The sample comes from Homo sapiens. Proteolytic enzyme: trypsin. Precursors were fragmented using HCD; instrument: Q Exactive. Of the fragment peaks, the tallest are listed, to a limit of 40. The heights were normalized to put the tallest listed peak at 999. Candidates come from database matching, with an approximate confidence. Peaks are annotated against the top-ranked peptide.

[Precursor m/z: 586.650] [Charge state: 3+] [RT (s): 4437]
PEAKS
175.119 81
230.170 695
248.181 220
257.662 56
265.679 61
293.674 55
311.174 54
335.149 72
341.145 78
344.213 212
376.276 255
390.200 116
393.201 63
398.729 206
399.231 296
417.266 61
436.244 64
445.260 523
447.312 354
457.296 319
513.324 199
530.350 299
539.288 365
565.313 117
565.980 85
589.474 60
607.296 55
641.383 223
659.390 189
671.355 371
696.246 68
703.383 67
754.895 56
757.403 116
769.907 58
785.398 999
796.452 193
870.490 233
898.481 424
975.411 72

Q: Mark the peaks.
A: b5 (785.398), tag ion (230.170), b2 (445.260), b6 (898.481), b4 (671.355), y2 (447.312), y3-CH4SO (530.350), y1 (376.276), a6 (870.490), b1 (344.213), y5-CH4SO (796.452), y4-CH4SO (659.390), precursor-CH4SO^3 (565.313), a5 (757.403), int. PEN (341.145), a2 (417.266)

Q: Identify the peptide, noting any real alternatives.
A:
1. (tmt)-NTPENLHEM(ox)AK(tmt), 0.90

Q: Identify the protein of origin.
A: Endoribonuclease LACTB2 (LACTB2, Q53H82), residues 248 to 258.

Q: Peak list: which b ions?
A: b1, b2, b4, b5 and b6.

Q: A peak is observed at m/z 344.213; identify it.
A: Ion: b1. m/z: 344.213. Corresponds to the first residue (N), charge 1+.

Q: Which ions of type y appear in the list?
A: y1 and y2.